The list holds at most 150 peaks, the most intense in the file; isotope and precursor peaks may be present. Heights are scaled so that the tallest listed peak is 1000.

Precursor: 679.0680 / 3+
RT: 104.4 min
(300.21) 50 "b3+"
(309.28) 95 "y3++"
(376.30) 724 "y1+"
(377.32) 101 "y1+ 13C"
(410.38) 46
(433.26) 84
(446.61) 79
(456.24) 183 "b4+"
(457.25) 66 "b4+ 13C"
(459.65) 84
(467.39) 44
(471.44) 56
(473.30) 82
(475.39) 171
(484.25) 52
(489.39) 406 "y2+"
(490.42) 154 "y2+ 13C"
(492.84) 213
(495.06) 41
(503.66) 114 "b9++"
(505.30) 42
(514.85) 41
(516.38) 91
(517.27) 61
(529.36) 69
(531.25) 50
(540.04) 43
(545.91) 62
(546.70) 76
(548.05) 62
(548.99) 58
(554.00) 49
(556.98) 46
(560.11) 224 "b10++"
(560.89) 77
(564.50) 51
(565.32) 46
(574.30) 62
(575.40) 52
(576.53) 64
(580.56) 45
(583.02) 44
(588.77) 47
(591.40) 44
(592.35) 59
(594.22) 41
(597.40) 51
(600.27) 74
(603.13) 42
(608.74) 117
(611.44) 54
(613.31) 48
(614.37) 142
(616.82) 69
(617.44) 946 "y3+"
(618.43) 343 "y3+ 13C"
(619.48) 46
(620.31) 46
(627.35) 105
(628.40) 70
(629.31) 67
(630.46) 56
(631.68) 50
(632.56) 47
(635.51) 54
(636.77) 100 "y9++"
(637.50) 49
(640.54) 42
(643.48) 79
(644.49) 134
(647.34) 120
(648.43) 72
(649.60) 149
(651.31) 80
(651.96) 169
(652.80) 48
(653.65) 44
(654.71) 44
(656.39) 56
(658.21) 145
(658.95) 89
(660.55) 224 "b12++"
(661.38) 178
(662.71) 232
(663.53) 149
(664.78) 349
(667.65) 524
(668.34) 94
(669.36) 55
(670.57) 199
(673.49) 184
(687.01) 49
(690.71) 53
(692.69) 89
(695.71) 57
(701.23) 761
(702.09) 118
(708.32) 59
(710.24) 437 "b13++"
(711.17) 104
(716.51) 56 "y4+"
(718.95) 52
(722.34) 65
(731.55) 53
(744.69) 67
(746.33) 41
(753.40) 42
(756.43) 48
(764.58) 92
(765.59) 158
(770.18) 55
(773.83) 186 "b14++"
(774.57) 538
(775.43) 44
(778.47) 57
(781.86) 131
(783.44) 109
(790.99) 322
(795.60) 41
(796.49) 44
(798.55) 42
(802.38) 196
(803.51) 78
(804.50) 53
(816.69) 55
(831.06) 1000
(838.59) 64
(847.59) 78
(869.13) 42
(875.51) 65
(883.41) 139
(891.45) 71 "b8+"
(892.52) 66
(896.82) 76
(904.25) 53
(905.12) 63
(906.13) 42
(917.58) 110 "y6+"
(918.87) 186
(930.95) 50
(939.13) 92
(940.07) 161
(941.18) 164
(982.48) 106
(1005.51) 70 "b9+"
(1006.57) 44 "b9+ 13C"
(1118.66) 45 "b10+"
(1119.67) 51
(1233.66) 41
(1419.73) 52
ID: DALRPPLQNINSVQLK(+229.16)
Match probability: 99%
Close rivals: none
Chemical formula: C87[13C]4H156N25[15N]O26
Calculated mass: 2034.1789 Da
Precursor mass error: +1.6 ppm
Explained intensity: 27%
Bonds covered: 10 of 15
Measured neutral mass: 2034.182 Da
Order not fixed by the main ion series: D1-L3, P5-L7, N11-S12

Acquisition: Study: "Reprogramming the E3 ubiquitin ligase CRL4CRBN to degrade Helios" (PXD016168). The sample analysed here came from Homo sapiens. Digestion: trypsin. Instrument: Orbitrap Fusion Lumos (fragmentation by CID). MS2 resolution: low (0.5 m/z tolerance).